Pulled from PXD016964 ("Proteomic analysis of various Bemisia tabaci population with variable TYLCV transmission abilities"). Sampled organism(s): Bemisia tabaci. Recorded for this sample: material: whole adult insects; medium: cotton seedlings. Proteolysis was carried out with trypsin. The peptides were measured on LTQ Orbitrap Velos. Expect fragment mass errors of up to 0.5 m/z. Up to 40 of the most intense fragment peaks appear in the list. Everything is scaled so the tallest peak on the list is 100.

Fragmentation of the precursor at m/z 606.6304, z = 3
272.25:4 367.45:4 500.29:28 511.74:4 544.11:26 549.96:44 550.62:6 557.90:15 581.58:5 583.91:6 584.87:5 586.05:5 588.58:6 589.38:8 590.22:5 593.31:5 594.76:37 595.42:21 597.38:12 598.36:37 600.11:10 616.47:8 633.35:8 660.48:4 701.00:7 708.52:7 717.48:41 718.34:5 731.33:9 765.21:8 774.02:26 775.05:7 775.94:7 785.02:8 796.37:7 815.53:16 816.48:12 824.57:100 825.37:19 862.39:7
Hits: {"GITINSAHVEYNTENR": "secure"}
Elemental formula: C76H120N24O28 | Monoisotopic mass: 1816.8704 Da | Share of listed intensity explained: 44% | Backbone bonds with an ion: 7 of 15 | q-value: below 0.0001 | Taxon: Bemisia tabaci | Measured neutral mass: 1816.869 Da
Fragment matches:
- 272.25: b3
- 511.74: b10^2+
- 549.96: y14^3+
- 593.31: b11^2+
- 633.35: y5
- 660.48: y11^2+
- 701.00: b13^2+
- 717.48: y12^2+
- 774.02: y13^2+
- 796.37: y6
- 815.53: y14-18^2+
- 824.57: y14^2+